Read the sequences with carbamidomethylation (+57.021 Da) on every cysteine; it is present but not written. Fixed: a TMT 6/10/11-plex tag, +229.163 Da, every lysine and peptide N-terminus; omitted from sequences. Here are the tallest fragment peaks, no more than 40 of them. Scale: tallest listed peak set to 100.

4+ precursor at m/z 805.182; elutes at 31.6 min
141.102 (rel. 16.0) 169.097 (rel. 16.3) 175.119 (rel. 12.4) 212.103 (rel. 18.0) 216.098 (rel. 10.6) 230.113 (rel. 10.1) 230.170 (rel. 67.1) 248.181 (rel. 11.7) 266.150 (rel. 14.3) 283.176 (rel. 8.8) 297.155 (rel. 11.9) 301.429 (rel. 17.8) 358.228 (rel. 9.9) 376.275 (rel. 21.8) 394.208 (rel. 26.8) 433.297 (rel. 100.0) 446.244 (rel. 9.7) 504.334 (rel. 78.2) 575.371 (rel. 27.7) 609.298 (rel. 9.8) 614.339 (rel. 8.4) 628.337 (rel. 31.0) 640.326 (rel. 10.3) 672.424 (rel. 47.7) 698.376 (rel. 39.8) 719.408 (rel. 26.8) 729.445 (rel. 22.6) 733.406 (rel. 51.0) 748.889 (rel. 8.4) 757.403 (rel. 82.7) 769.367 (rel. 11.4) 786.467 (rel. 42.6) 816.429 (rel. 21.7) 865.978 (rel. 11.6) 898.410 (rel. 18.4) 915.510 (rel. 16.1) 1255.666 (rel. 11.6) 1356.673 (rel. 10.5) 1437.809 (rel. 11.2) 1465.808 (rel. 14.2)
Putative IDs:
1. SEGHEEKPLPPAQSQTQEGGPAAGK (confidence 0.99)
Source protein: Microtubule-associated protein 6 (Map6, Q7TSJ2)
Residues: 294-318
Taxon: Mus musculus
Neutral mass: 3216.699 Da
Residues whose order the peaks leave open: S1-E2, G3-H4, P8-L9, P10-A12, Q13-Q17
Peak labels:
y2: 433.297
y3: 504.334
cleaved tag: 230.170
b9(2+): 733.406
y5: 672.424
y7: 786.467
b7(2+): 628.337
y4: 575.371
int(PPAQ): 394.208
y6: 729.445
y1: 376.275
b6: 898.410
int(GGP): 212.103
int(PA): 169.097
y8: 915.510
int(PA-28): 141.102
int(PPA): 266.150
b9: 1465.808
int(PAQ): 297.155
b12(2+): 865.978
b7: 1255.666
b5: 769.367
a9: 1437.809
int(QS): 216.098
b4: 640.326
int(QT): 230.113
int(PPAQSQ): 609.298
b2: 446.244

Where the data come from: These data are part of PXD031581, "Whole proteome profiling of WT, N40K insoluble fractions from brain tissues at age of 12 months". In terms of species, the sample is from Mus musculus. Sample conditions: run type: fraction series; material: hippocampus; time: 12 months of age; extract: RIPA-insoluble fraction (8 M urea, 2% SDS); tmt mix: wild type and N40K transgenic; fraction: 29. Digested with trypsin. The spectra come from Q Exactive HF, and fragmentation was by HCD.